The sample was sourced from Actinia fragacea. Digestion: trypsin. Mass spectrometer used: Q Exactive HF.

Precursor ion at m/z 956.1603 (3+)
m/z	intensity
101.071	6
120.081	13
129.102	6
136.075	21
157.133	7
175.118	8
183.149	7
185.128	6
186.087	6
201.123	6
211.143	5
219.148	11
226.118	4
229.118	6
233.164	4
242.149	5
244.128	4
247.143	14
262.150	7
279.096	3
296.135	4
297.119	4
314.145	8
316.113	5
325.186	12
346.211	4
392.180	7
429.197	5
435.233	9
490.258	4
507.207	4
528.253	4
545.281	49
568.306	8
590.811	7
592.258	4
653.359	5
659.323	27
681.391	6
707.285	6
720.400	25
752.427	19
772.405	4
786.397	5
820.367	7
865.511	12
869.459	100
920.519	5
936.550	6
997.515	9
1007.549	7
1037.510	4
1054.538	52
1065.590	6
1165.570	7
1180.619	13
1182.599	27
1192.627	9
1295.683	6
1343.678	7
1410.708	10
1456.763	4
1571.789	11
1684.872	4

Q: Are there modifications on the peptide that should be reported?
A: None to report.

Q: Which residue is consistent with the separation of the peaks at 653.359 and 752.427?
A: The residue mass of valine (V) is 99.068, which matches the gap of 99.068.

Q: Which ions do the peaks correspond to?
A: y1 at 175.12, y2 at 262.15, y4 at 545.28, y5 at 659.32, y6 at 772.41, y7 at 869.46, y7^2 at 435.23, y8 at 997.52, y9 at 1054.54, y10 at 1182.60, y11 at 1295.68, y12 at 1410.71, b2 at 185.13, b7 at 653.36, b8 at 752.43, b9 at 865.51, b10 at 936.55, b11 at 1065.59, b12 at 1180.62, b12^2 at 590.81, b13 at 1343.68, b14 at 1456.76, b15 at 1571.79, b15^2 at 786.40, b16 at 1684.87, y4-NH3 at 528.25, y8-H2O^2 at 490.26, y9-NH3 at 1037.51, y10-NH3 at 1165.57, a2 at 157.13, internal PI-CO at 183.15, internal QG at 186.09, internal ID-CO at 201.12, internal PI at 211.14, internal QP at 226.12, internal ID at 229.12, internal IQ at 242.15, internal DK at 244.13, internal DY at 279.10, internal QGQ at 314.15, internal AED at 316.11, internal PIN at 325.19, internal DYL at 392.18, internal LAED at 429.20, internal DYLD at 507.21, Imm-Q at 101.07, Imm-Y at 136.08

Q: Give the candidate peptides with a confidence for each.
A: AIDKGPAVLAEDYLDIQGQPINPWSR
Posterior probability: 99%

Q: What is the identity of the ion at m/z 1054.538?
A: At m/z 1054.538 the ion is y9, which denotes the last 9 residues (GQPINPWSR), charge 1+.

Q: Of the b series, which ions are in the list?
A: b2, b7, b8, b9, b10, b11, b12, b13, b14, b15 and b16.

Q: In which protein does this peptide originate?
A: Vacuolar proton pump subunit B (LOC116297210, A0A6P8I146, Actinia tenebrosa), residues 127 to 152.